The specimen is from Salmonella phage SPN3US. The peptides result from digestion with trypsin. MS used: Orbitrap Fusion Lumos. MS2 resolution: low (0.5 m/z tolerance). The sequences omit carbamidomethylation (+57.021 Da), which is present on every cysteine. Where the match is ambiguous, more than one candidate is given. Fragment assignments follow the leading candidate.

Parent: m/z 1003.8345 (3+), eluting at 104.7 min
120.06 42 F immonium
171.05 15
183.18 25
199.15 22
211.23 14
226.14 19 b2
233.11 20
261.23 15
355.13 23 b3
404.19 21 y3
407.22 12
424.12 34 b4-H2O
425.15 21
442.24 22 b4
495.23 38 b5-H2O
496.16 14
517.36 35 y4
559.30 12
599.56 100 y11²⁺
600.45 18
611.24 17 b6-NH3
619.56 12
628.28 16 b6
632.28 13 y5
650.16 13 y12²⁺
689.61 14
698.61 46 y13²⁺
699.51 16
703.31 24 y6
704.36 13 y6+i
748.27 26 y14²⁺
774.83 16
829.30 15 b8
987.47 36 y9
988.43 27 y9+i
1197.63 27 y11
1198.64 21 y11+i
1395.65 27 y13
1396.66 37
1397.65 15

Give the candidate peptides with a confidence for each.
(-17.03)-QNESADNSQGQLFIVPTPIGNLADITQR - 0.99